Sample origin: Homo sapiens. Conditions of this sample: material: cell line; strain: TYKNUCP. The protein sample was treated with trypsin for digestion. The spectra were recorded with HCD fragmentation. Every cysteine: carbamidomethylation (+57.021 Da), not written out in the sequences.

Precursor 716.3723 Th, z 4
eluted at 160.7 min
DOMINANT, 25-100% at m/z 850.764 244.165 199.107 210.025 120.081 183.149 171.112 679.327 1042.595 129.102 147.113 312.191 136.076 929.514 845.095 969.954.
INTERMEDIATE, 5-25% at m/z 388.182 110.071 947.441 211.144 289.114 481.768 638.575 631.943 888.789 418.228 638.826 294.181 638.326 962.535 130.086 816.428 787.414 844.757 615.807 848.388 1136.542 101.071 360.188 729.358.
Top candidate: TPLPTLNERDTEQPTLGHLDSKPSSK isolated at M+1
Certainty: uncertain, 60%
Ion assignments: 850.764 y23+++; 199.107 b2; 171.112 a2; 129.102 y1-H2O; 147.113 y1; 312.191 b3; 110.071 Imm-H; 638.575 y23++++ M+1; 418.228 y4; 638.826 y23++++ M+2; 294.181 b3-H2O; 638.326 y23++++; 130.086 y1-NH3; 101.071 Imm-Q